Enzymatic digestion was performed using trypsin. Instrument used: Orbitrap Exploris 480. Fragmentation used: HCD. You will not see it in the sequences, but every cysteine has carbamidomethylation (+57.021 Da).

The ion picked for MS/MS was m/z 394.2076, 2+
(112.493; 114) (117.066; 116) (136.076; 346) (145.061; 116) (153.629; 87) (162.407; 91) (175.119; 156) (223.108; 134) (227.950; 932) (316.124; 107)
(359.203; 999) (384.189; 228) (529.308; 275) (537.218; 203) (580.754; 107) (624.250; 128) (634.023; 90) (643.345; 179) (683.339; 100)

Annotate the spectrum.
175.119,y1
359.203,y3
529.308,y5
643.345,y6
145.061,b2
316.124,b4
683.339,y7-NH3
117.066,a2

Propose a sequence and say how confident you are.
{"SGNGIPSR": "99%"}